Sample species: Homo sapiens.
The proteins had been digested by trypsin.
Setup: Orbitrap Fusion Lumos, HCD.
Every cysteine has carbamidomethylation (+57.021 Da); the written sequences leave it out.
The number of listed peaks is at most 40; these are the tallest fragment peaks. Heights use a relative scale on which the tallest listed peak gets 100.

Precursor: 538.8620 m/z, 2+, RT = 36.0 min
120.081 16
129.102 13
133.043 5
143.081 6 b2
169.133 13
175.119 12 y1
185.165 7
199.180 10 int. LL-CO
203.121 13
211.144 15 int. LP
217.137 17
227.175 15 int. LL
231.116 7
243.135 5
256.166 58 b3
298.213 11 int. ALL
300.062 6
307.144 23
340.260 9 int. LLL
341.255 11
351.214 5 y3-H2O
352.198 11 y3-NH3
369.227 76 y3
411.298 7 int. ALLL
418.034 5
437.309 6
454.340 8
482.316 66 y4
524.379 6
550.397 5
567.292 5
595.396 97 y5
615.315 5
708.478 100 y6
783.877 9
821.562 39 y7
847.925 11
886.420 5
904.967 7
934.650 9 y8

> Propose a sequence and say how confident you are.
#1 AALLLLLPPR, 0.99

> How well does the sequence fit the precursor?
theoretical_mz=538.8632; error=-2.1 ppm.

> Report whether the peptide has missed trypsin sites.
It has none.

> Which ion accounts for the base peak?
At m/z 708.478 the ion is y6, which denotes the last 6 residues (LLLPPR), charge 1+.